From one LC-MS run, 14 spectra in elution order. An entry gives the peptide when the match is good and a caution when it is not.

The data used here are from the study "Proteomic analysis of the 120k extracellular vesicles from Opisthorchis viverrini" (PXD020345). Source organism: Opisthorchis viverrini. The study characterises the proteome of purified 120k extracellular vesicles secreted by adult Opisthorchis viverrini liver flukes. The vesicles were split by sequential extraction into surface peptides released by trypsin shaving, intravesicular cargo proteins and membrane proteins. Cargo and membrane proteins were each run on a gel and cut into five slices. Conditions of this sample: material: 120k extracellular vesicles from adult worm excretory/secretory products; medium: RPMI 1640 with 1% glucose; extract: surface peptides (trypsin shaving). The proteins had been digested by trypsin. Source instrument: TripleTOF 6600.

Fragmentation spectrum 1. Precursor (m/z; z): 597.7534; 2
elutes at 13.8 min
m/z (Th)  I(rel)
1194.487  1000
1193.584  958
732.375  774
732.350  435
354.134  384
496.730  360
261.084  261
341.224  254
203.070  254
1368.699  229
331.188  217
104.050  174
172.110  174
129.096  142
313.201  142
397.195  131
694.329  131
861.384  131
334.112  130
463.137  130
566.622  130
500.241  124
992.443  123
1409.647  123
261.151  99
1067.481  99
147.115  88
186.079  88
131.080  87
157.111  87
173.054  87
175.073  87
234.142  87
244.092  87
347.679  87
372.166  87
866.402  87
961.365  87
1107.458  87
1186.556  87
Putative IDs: {"SDMEPTHYSK": 0.65}
Precursor neutral mass: 1193.492 Da
Identified fragments: 732.375 = y6+, 496.730 = y8++, 203.070 = b2+, 104.050 = immonium M, 334.112 = b3+, 992.443 = y8+, 147.115 = y1+, 175.073 = a2+, 234.142 = y2+, 961.365 = b8+, 1107.458 = y9+

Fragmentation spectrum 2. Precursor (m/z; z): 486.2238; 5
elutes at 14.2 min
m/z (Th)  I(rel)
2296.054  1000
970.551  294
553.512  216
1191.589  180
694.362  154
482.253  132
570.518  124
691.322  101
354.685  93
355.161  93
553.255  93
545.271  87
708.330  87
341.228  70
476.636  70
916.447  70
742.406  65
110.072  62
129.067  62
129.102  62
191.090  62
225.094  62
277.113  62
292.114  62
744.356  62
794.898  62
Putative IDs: {"MSHEEREHAEKFAHYQNQR": 0.90}
Precursor neutral mass: 2426.083 Da
Identified fragments: 2296.054 = y18+, 1191.589 = y9+, 691.322 = y16+++, 553.255 = y13+++, 545.271 = y4+, 708.330 = y5+, 916.447 = y7+, 110.072 = immonium H, 225.094 = int SH

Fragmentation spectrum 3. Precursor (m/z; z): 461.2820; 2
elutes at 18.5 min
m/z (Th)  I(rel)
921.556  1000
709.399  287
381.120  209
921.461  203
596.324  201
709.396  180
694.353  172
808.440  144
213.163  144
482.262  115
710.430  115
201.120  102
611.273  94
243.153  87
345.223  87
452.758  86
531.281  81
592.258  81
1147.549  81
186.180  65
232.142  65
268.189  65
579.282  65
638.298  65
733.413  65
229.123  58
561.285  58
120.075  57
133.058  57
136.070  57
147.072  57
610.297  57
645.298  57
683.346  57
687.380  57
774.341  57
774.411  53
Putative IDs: {"IVINHIGR": 0.65}
Precursor neutral mass: 920.549 Da
Identified fragments: 921.556 = precursor+, 709.399 = y6+, 596.324 = y5+, 213.163 = b2+, 345.223 = y3+, 232.142 = y2+

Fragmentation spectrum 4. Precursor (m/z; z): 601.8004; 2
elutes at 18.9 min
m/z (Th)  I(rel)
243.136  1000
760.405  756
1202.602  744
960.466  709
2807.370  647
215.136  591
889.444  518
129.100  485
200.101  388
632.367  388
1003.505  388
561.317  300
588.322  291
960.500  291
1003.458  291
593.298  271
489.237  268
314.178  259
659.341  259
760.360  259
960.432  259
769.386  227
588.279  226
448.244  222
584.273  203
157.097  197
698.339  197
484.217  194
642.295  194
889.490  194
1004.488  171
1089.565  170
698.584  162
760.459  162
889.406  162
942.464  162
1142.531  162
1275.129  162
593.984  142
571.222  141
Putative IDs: {"AQNEQAIAAMR": 0.70}
Precursor neutral mass: 1201.586 Da
Identified fragments: 760.405 = y7+, 889.444 = y8+, 200.101 = b2+, 1003.505 = y9+, 561.317 = y5+, 593.298 = precursor-NH3++, 642.295 = b6+

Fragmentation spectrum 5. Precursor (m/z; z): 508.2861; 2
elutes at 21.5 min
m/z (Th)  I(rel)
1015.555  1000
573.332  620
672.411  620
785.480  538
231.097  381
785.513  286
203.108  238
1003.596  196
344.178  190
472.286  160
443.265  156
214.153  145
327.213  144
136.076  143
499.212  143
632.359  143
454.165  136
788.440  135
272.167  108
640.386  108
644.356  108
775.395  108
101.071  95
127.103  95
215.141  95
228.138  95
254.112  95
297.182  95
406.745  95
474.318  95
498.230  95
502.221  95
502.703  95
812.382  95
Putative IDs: {"TELVTTVPR": 0.85}
Precursor neutral mass: 1014.558 Da
Identified fragments: 573.332 = y5+, 672.411 = y6+, 785.480 = y7+, 231.097 = b2+, 344.178 = b3+, 472.286 = y4+, 272.167 = y2+, 228.138 = y4-NH3++

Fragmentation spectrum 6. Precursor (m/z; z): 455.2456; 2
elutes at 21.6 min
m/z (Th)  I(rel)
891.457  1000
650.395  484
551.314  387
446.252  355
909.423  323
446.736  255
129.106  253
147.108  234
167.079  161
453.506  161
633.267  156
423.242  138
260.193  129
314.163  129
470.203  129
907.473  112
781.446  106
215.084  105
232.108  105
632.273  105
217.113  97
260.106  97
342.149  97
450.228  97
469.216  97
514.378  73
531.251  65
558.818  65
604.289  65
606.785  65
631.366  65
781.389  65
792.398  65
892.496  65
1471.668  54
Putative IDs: {"QMVQYLK": 0.55}
Precursor neutral mass: 908.477 Da
Identified fragments: 650.395 = y5+, 551.314 = y4+, 446.736 = precursor-NH3++, 633.267 = b5-NH3+, 260.193 = y2+, 470.203 = b4-NH3+, 232.108 = a2+, 260.106 = b2+, 342.149 = b3-NH3+, 469.216 = b4-H2O+

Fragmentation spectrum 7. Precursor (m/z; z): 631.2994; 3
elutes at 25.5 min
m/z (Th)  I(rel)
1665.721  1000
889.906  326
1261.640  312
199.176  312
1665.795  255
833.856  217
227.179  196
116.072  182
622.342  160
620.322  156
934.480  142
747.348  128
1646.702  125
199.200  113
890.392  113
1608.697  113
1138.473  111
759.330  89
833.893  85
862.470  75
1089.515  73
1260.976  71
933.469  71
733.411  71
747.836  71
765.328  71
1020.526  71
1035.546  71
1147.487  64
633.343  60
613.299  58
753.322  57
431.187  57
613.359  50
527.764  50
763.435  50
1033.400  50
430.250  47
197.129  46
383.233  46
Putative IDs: {"ILGDAREDEMEMNLQK": 0.70}
Precursor neutral mass: 1890.876 Da
Identified fragments: 1665.721 = y14+, 889.906 = y15++, 227.179 = b2+, 747.348 = y12++, 1608.697 = y13+, 633.343 = y5+

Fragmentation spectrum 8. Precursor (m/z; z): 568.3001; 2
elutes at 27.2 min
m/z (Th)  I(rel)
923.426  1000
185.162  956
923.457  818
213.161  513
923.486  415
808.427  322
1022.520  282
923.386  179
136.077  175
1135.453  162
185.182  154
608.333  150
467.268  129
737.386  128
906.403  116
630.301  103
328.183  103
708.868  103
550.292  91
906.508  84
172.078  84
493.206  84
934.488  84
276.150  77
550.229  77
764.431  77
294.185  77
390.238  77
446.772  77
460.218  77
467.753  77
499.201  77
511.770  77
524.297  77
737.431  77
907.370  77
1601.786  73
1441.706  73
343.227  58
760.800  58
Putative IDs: {"LVDAENSLFK": 0.90}
Precursor neutral mass: 1134.586 Da
Identified fragments: 185.162 = a2+, 923.457 = y8+, 213.161 = b2+, 808.427 = y7+, 1022.520 = y9+, 608.333 = y5+, 737.386 = y6+, 328.183 = b3+, 294.185 = y2+, 390.238 = y3-NH3+, 511.770 = y9++

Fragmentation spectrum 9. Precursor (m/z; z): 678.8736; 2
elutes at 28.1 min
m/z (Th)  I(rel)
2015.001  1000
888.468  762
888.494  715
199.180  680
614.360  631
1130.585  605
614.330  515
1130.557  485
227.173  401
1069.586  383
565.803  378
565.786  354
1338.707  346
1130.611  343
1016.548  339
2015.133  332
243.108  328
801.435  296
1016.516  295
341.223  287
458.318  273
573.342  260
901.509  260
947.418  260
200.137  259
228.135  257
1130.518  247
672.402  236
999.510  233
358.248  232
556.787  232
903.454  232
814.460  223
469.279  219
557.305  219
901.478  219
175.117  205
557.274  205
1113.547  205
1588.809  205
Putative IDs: {"LINQSEVDAVIR": 0.99}
Precursor neutral mass: 1355.733 Da
Identified fragments: 888.468 = y8+, 199.180 = a2+, 1130.585 = y10+, 227.173 = b2+, 565.786 = y10++, 1016.548 = y9+, 243.108 = int NQ, 801.435 = y7+, 341.223 = b3+, 458.318 = y4+, 573.342 = y5+, 200.137 = int IN-CO, 228.135 = int IN, 672.402 = y6+, 999.510 = y9-NH3+, 556.787 = y10-H2O++, 469.279 = b4+, 175.117 = y1+, 557.274 = y10-NH3++, 1113.547 = y10-NH3+

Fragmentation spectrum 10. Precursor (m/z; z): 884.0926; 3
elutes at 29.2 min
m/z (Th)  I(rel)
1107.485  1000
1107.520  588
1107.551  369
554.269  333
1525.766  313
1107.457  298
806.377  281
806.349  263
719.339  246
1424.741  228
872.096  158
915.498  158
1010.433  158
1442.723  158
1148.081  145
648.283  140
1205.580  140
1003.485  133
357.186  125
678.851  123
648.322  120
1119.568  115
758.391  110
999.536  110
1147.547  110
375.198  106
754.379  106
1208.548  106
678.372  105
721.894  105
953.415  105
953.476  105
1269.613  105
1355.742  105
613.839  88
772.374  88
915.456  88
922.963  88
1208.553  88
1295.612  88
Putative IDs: {"LGADGTMLRPTIESTPGFSASADAER": 0.90}
Precursor neutral mass: 2649.256 Da
Identified fragments: 1107.520 = y11+, 1525.766 = b15-H2O+, 806.377 = y8+, 719.339 = y7+, 1424.741 = b14-H2O+, 1442.723 = b14+, 648.283 = y6+, 357.186 = y3-H2O+, 1147.547 = y22++, 375.198 = y3+, 953.415 = y9+, 613.839 = b12++, 915.456 = b9+, 922.963 = b18++, 1208.553 = y12+, 1295.612 = y13+

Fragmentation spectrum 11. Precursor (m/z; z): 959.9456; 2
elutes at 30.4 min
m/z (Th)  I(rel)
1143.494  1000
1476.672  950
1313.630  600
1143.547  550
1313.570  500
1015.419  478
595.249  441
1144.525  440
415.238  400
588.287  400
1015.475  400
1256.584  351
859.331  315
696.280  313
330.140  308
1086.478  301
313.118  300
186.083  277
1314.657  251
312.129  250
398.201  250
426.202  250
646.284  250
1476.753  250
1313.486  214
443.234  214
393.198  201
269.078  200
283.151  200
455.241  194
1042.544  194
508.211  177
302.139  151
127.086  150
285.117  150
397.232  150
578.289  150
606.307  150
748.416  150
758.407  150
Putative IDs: {"ANSGIYGLGAGVYTSDMDK": 0.99}
Precursor neutral mass: 1917.877 Da
Identified fragments: 1143.494 = y11+, 1476.672 = y14+, 1313.630 = y13+, 595.249 = y5+, 588.287 = b6-H2O+, 1256.584 = y12+, 696.280 = y6+, 330.140 = b4+, 1086.478 = y10+, 313.118 = b4-NH3+, 312.129 = b4-H2O+, 426.202 = b5-NH3+, 646.284 = b7-NH3+, 443.234 = b5+, 1042.544 = b12-H2O+, 508.211 = y4+

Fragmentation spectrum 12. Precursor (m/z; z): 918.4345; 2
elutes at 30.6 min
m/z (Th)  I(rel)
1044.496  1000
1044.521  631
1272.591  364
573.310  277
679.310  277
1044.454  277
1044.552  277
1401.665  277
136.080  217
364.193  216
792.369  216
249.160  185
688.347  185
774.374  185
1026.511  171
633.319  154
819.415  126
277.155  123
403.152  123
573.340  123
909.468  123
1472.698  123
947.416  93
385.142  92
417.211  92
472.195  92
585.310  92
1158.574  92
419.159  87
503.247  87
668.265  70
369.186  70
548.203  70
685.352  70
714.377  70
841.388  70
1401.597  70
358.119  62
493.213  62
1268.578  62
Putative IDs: {"IYSAEDLPQMDPDTLK": 0.90}
Precursor neutral mass: 1834.854 Da
Identified fragments: 1044.496 = y9+, 1272.591 = y11+, 1401.665 = y12+, 364.193 = b3+, 792.369 = b7+, 249.160 = a2+, 688.347 = y6+, 774.374 = b7-H2O+, 1026.511 = y9-H2O+, 277.155 = b2+, 1472.698 = y13+, 417.211 = b4-H2O+

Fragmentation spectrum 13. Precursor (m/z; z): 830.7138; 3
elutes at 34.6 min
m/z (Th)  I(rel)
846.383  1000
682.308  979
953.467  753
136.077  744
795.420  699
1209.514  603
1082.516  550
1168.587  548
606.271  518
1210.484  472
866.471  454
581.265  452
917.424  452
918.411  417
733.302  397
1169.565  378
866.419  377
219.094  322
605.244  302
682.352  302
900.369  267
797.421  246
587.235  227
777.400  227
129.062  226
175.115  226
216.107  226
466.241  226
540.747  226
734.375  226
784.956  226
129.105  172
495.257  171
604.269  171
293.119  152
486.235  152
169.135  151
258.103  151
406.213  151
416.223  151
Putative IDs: {"AM[Oxidation]QEQELAYEISQSALTDYQR": 0.90}
Precursor neutral mass: 2489.120 Da
Identified fragments: 682.308 = y5+, 953.467 = y8+, 136.077 = immonium Y, 1209.514 = b10+, 581.265 = y4+, 866.419 = y7+, 900.369 = b8-NH3+, 777.400 = y6-H2O+, 466.241 = y3+

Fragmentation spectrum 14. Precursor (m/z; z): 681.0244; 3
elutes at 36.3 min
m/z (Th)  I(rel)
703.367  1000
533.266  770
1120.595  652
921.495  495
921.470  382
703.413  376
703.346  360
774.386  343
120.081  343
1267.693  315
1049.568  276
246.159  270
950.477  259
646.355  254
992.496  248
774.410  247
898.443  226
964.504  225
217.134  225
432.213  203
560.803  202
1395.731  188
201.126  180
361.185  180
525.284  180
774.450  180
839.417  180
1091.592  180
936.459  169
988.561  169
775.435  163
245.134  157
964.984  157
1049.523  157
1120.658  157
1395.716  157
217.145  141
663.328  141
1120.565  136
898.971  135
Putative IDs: {"ISLVDDHVAVAFAGLTADAR": 0.99}
Precursor neutral mass: 2040.051 Da
Identified fragments: 703.367 = y7+, 533.266 = y5+, 1120.595 = b11+, 921.470 = y9+, 120.081 = immonium F, 1267.693 = b12+, 1049.568 = b10+, 246.159 = y2+, 950.477 = b9+, 646.355 = y6+, 774.410 = y8+, 964.504 = y19++, 432.213 = y4+, 560.803 = b11++, 1395.731 = b14+, 201.126 = b2+, 361.185 = y3+, 525.284 = b10++, 1091.592 = y11+